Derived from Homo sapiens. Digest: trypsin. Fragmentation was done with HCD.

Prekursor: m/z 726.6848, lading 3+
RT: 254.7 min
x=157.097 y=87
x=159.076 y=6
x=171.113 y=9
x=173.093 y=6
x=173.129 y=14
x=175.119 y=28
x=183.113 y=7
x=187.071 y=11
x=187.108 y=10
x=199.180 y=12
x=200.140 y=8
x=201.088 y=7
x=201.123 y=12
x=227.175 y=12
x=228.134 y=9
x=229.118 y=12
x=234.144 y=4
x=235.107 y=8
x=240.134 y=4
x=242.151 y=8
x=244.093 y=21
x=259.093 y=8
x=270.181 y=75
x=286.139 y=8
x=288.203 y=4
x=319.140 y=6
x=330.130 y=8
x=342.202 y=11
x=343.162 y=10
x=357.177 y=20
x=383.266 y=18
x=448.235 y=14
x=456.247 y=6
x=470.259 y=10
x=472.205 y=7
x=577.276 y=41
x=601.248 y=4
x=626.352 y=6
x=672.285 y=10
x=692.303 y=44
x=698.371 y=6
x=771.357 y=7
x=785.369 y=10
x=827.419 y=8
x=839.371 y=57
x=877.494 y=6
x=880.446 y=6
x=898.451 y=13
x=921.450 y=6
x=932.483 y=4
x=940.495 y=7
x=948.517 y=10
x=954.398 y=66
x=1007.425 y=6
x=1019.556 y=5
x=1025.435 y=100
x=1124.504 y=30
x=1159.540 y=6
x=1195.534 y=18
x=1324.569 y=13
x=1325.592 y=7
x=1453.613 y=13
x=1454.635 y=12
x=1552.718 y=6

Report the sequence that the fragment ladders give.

Precursor record: m/z 726.6848 | charge 3+ | neutral mass 2177.033 Da.

y series, C-terminal residue first, counted from water plus a proton (19.018):
y1 175.119: +156.101 = R
y2 288.203: +113.084 = L/I
y3 448.235: +160.032 = C(+57.02)
y4 577.276: +129.041 = E
y5 692.303: +115.027 = D
y6 839.371: +147.068 = F
y7 954.398: +115.027 = D
y8 1025.435: +71.037 = A
y9 1124.504: +99.069 = V
y10 1195.534: +71.030 = A
y12 1453.613: +258.079 = a gap consistent with E + E
From: last y ion; to: whole peptide (MH+); difference: 724.43 = unidentified residues

b series read N-terminus first; origin at a proton (1.007):
b? 157.097: +156.090 = a gap that may be R, or G + V (this step gives no order)
b? 270.181: +113.084 = L/I
b? 383.266: +113.085 = L/I
b? 626.352: +243.086 = a gap that may be D + Q, or E + N, or G + W (this step gives no order)

Joining the ladders at b 626.352 and y 1453.613: 99.08 = V

Result: [gap 156.090]LL[gap 243.086]V[gap 258.079]AVADFDEC[Carbamidomethyl]LR, incomplete where a mass is shown. Leu and Ile weigh the same, so both are written L.

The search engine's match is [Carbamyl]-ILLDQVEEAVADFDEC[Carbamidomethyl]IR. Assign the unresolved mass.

156.090 = [Carbamyl]-I (calculated 156.090)
243.086 = DQ (calculated 243.086)
258.079 = EE (calculated 258.085)
Peptide mass: 2177.031 Da (calculated).

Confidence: 99%
Peak assignments: {"157.097": "b1", "159.076": "internal AD-CO", "171.113": "internal AV", "173.093": "internal EA-CO", "175.119": "y1", "187.071": "internal AD", "199.180": "internal LL-CO", "200.140": "internal QV-CO", "201.088": "internal EA", "201.123": "internal LD-CO", "227.175": "internal LL", "228.134": "internal QV", "229.118": "internal LD", "242.151": "internal AVA", "244.093": "internal DQ", "259.093": "internal EE", "270.181": "b2", "286.139": "internal VAD", "288.203": "y2", "330.130": "internal EEA", "342.202": "internal LLD", "343.162": "internal DQV", "357.177": "internal LDQ", "383.266": "b3", "448.235": "y3", "456.247": "internal LDQV", "470.259": "internal LLDQ", "472.205": "internal DQVE", "577.276": "y4", "626.352": "b5", "692.303": "y5", "839.371": "y6", "954.398": "y7", "1007.425": "y8-H2O", "1025.435": "y8", "1124.504": "y9", "1195.534": "y10", "1453.613": "y12"}